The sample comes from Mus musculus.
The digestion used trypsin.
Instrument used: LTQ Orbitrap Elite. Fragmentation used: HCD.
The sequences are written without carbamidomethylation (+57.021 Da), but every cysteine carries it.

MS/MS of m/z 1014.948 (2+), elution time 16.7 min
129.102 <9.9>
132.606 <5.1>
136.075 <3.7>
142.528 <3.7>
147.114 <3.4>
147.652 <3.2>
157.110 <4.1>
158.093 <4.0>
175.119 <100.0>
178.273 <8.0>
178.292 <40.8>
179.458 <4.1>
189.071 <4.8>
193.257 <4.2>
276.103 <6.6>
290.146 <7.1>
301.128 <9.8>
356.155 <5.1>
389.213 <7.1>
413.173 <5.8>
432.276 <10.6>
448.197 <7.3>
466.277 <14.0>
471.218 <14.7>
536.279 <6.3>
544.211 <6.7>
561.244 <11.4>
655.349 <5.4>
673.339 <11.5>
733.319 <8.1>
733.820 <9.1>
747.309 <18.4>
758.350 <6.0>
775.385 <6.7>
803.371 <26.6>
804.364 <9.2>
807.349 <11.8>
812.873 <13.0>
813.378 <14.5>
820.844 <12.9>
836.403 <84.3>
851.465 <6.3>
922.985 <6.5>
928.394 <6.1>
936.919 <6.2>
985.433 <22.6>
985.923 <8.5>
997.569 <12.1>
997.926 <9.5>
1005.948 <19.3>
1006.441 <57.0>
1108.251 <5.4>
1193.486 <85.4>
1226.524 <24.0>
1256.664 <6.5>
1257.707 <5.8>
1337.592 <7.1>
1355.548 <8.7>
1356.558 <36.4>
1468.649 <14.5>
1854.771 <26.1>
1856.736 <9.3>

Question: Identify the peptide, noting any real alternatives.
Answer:
- MGSERLEGSMDYHFVDR [0.99]

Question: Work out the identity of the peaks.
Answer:
  175.119 y1
  1193.486 b11
  836.403 y6
  1006.441 precursor-NH3²⁺
  1356.558 b12
  803.371 b7
  1854.771 b16
  1226.524 y10
  1005.948 precursor-H2O²⁺
  747.309 b13²⁺
  1468.649 y12
  813.378 y13²⁺+i
  812.873 y13²⁺
  820.844 b14²⁺
  673.339 y5
  561.244 b5
  301.128 internal-YH
  804.364 y13-NH3²⁺
  448.197 internal-YHF
  389.213 y3
  290.146 y2
  544.211 b5-NH3
  276.103 b3
  536.279 y4
  189.071 b2
  157.110 y1-H2O
  158.093 y1-NH3
  136.075 imm Y